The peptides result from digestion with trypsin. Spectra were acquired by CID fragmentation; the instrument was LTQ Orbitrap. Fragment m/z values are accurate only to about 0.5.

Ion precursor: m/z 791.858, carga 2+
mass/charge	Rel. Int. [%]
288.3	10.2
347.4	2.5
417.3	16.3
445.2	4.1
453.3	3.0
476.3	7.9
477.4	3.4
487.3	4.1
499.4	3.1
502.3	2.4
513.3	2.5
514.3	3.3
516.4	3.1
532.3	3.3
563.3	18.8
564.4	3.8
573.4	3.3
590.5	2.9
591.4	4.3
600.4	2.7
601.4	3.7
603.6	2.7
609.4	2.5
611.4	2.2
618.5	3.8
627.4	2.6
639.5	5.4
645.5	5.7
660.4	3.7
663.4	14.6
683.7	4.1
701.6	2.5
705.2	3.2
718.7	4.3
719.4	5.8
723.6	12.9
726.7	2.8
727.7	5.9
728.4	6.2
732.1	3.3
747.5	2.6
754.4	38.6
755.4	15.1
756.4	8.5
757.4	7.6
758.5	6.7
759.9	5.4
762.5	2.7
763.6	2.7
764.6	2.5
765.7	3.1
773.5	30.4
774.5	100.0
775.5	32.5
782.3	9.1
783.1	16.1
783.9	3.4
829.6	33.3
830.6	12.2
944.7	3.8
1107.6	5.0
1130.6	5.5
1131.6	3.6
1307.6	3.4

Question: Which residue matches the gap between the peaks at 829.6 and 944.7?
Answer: The gap comes to 115.1. The residue that fits is aspartate (D), residue mass 115.0.

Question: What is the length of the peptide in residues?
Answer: Residue count: 13.

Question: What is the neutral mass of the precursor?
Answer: A neutral mass of 1581.701 Da follows from (m/z − 1.00728) × 2.

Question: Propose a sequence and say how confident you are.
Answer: HGEEWDPQKAEEK [99%]

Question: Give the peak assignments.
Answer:
| m/z | ion |
|---|---|
| 476.3 | y4 |
| 829.6 | y7 +PQK |
| 944.7 | y8 +D |
| 1130.6 | y9 +W |
| 723.6 | y12++ +GEE |
| 453.3 | b4 |
| 639.5 | b5 +W |
| 754.4 | b6 +D |
| 1107.6 | b9 +PQK |
| 1307.6 | b11 +AE |
| 417.3 | b7-H2O++ |
| 611.4 | a5 |
| 783.1 | parent-H2O++ |
| 477.4 | y4 M+1 |
| 755.4 | b6 M+1 |
| 830.6 | y7 M+1 |
| 1131.6 | y9 M+1 |

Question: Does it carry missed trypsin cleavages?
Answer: Count: 1. Location: after K9.

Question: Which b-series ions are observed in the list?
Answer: b4, b5, b6, b9 and b11.

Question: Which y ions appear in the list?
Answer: y4, y7, y8, y9 and y12.